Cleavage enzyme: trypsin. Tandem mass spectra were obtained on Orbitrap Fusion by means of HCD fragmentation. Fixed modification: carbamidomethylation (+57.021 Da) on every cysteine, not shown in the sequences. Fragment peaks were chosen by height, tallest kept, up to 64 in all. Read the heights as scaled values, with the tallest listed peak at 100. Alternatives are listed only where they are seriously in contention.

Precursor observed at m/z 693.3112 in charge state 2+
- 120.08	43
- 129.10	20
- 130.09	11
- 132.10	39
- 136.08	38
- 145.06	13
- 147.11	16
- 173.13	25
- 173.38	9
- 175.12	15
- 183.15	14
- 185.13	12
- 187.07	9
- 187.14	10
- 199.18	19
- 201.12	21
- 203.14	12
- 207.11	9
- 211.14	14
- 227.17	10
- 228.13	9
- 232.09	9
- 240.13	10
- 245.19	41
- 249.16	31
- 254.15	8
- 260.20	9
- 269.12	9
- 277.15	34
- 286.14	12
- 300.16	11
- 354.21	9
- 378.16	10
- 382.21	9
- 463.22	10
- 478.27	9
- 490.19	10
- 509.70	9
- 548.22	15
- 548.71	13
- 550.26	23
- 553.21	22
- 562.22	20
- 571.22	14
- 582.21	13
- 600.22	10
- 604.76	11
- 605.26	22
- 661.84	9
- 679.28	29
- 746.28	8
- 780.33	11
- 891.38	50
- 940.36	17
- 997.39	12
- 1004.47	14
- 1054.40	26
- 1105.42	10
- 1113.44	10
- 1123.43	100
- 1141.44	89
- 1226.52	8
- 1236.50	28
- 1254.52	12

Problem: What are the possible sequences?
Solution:
1) SGSFYHTCGGSLI, 0.99

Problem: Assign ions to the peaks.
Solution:
| m/z | ion |
|---|---|
| 120.08 | imm(F) |
| 132.10 | y1 |
| 136.08 | imm(Y) |
| 145.06 | b2 |
| 173.13 | SL-CO internal |
| 201.12 | SL internal |
| 227.17 | y2-H2O |
| 232.09 | b3 |
| 245.19 | y2 |
| 490.19 | b9-H2O²⁺ |
| 562.22 | b11-H2O²⁺ |
| 571.22 | b11²⁺ |
| 679.28 | b6 |
| 780.33 | b7 |
| 940.36 | b8 |
| 997.39 | b9 |
| 1054.40 | b10 |
| 1113.44 | a11 |
| 1123.43 | b11-H2O |
| 1141.44 | b11 |
| 1226.52 | a12 |
| 1236.50 | b12-H2O |
| 1254.52 | b12 |